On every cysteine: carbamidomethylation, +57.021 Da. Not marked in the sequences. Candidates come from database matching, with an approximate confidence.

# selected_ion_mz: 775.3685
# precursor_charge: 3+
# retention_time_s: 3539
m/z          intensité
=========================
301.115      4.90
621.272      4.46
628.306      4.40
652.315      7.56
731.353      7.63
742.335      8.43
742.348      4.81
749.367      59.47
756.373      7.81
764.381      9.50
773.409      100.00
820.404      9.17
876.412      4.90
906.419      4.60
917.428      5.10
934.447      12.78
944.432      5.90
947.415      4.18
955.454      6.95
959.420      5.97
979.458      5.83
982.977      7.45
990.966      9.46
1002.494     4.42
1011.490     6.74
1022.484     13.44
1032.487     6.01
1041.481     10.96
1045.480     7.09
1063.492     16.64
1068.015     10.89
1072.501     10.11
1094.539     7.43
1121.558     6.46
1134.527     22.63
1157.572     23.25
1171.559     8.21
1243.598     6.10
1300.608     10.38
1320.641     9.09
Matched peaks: y17++ (876.412), y19++ (955.454), y20++ (990.966), y22+++ (742.348), b21-NH3++ (1045.480)
Proposed peptide: VPM(ox)ASADDDGQGPSHVVNAELAK [60%]
Observed mass: 2323.084 Da

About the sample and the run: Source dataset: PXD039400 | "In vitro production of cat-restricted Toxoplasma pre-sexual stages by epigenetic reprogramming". Species listed for the study: Homo sapiens and Toxoplasma gondii RH. Conditions of this sample: strain: RH AP2XII-1 mAID / AP2XI-2 mAID; material: infected human foreskin fibroblast cells; genotype: AP2XII-1 and AP2XI-2 conditional double knockdown (auxin-inducible degron); treatment: indole-3-acetic acid (AP2 depletion); time: 48 h; medium: DMEM with 10% fetal bovine serum. Enzyme: trypsin. The instrument in this experiment was Q Exactive HF.